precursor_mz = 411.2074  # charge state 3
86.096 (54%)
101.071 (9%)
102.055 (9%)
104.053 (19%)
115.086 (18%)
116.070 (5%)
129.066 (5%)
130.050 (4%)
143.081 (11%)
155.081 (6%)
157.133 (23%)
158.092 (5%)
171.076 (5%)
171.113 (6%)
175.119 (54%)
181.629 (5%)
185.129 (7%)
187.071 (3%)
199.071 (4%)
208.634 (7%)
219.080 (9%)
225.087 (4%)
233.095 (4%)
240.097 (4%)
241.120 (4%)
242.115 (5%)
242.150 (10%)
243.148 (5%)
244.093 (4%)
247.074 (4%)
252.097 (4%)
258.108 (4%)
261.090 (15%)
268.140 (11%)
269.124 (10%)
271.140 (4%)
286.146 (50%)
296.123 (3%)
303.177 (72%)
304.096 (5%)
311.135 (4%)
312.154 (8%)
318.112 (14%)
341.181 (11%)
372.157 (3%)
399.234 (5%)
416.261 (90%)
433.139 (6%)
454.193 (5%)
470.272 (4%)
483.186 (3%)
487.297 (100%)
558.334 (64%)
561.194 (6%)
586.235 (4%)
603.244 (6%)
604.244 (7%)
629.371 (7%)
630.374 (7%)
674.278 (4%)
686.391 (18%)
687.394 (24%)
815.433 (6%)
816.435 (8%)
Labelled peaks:
- 175.119: y1
- 303.177: y2
- 416.261: y3
- 208.634: y3(2+)
- 487.297: y4
- 558.334: y5
- 629.371: y6
- 686.391: y7
- 815.433: y8
- 171.113: b2
- 603.244: b6
- 674.278: b7
- 158.092: y1-17
- 399.234: y3-17
- 470.272: y4-17
- 115.086: int. AA-28
- 129.066: int. GA
- 143.081: int. AA
- 157.133: int. AI-28
- 185.129: int. AI
- 187.071: int. EG
- 219.080: int. DM-28
- 233.095: int. ME-28
- 240.097: int. EGA-18
- 242.150: int. IQ
- 247.074: int. DM
- 258.108: int. EGA
- 261.090: int. ME
- 271.140: int. GAAA
- 304.096: int. GDM
- 318.112: int. MEG
- 433.139: int. GDME
- 86.096: imm. L/I
- 101.071: imm. Q
- 102.055: imm. E
- 104.053: imm. M
Shortlist:
1. IGDMEGAAAIQR [0.99]
Modified residues: none
Elemental formula: C50H86N16O18S
Monoisotopic mass: 1230.6027 Da
Precursor mass error: -1.9 ppm
Share of listed intensity explained: 76%
Bond coverage: 9 of 11
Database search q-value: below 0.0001

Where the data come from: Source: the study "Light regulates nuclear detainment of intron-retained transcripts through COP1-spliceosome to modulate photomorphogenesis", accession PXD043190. The sample derives from Arabidopsis thaliana. Recorded for this sample: genotype: DCS1 overexpression (YFP tag); treatment: immunoprecipitation bait DCS1 (YFP tag). Cleavage enzyme: trypsin. The instrument was Orbitrap Fusion, and the fragmentation method was HCD.